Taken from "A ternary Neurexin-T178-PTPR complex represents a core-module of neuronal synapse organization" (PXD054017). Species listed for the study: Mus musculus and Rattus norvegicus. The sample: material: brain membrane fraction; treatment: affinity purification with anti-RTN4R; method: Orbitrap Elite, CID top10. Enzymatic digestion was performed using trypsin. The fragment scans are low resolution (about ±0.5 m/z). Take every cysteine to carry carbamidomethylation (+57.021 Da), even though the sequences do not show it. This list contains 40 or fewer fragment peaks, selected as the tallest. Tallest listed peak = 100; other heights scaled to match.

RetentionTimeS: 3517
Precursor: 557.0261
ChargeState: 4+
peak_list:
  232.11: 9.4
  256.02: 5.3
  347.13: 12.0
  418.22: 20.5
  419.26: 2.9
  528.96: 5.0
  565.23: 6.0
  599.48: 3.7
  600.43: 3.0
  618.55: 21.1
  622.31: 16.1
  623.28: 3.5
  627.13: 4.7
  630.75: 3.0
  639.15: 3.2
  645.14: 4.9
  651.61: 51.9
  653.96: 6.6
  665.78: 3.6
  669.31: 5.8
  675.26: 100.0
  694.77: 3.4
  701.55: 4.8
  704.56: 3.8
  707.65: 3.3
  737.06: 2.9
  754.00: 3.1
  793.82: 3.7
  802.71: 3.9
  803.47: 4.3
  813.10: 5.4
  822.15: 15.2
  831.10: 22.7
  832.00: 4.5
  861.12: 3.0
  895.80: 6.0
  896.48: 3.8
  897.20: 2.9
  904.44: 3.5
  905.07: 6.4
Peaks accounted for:
  232.11 y2 +GR
  347.13 y3 +D
  418.22 y4 +A
  565.23 y5 +F
  622.31 y6 +G
  813.10 y15++
  618.55 y17+++ +DL
  651.61 y18+++ +V
  675.26 y19+++ +A
  831.10 b16++
  904.44 b17++ +F
  256.02 b3-H2O
  822.15 b16-H2O++
  419.26 y4 13C
  623.28 y6 13C
What it could be: {"DSAVDLSSLKHSYSLGFADGR": 0.99}
Matched intensity: 74%
Precursor neutral mass: 2224.075 Da
Residues whose order the peaks leave open: D1-S2, D5-L6, S7-L15, G20-R21